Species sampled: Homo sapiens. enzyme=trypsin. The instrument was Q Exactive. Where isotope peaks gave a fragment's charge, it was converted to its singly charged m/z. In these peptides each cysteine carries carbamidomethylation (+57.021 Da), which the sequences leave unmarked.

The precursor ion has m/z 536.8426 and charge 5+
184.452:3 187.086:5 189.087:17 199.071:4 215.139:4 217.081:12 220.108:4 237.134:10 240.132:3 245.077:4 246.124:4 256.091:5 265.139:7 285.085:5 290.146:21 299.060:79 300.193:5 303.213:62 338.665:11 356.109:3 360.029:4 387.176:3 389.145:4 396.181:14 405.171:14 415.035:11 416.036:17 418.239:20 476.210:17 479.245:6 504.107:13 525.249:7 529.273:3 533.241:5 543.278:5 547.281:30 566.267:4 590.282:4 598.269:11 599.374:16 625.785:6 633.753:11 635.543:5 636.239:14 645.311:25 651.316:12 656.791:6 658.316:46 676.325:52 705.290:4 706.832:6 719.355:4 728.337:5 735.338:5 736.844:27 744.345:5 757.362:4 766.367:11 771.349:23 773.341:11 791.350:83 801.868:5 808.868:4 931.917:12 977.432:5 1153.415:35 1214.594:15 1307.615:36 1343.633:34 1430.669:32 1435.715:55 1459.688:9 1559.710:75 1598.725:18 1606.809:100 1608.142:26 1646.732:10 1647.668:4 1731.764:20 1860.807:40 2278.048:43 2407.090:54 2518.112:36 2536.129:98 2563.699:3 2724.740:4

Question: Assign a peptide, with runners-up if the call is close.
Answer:
- GSEEYRAPRPQSEESWDEEDKR (0.99)

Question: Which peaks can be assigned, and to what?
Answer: b3-H2O 256.091, y4-H2O++ 265.139, y2 303.213, y5++ 338.665, y6-H2O++ 387.176, internal-SWD 389.145, y6++ 396.181, y3 418.239, y4-H2O 529.273, parent-H2O^5 533.241, y4 547.281, y5-H2O 658.316, y5 676.325, y11++ 705.290, b13-H2O++ 735.338, b13++ 744.345, y6-H2O 773.341, y6 791.350, b14++ 808.868, y7 977.432, b14-H2O 1598.725, y18 2278.048, y19 2407.090, y20-H2O 2518.112, y20 2536.129

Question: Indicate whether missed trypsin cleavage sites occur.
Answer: 2, located after R6 and K21.

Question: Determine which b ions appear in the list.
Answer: b13 and b14.

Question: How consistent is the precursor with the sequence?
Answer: Error -1.2 ppm vs. calculated m/z 536.8432.

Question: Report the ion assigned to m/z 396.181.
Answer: m/z 396.181 is y6++: the last 6 residues (DEEDKR), charge 2+.